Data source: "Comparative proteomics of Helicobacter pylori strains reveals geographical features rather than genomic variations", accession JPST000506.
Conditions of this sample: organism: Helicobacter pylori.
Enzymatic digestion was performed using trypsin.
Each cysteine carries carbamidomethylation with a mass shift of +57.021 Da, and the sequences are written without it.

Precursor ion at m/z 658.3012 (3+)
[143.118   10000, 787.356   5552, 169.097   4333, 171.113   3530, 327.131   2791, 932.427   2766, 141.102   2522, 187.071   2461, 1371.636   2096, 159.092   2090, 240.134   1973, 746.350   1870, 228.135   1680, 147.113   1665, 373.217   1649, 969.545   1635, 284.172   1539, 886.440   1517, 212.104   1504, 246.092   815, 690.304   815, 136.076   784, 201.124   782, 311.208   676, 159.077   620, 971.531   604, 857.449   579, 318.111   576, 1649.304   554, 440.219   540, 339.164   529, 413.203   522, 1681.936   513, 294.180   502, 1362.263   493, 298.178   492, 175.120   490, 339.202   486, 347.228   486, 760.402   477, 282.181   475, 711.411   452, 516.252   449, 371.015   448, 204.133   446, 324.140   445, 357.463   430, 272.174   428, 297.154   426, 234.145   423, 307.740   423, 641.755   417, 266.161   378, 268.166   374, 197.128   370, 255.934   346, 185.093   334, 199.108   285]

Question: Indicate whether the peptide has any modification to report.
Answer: No, none to report.

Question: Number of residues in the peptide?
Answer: 17 residues long.

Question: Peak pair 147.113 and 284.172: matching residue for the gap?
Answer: Taking the difference yields 137.059, in agreement with histidine (H), residue mass 137.059.

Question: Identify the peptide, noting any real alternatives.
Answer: GLGEMNPNDLWETTMHK
Reliability: 0.99
Runners-up: nothing close

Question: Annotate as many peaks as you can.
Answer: 143.118 -> a2; 147.113 -> y1; 159.092 -> imm. W; 171.113 -> b2; 228.135 -> b3; 266.161 -> y2-H2O; 284.172 -> y2; 318.111 -> internal-GEM; 327.131 -> internal-PND; 339.164 -> b4-H2O; 746.350 -> y6; 932.427 -> y7; 1371.636 -> y11

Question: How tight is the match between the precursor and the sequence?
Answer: The error is -0.1 ppm relative to the theoretical m/z of 658.3012.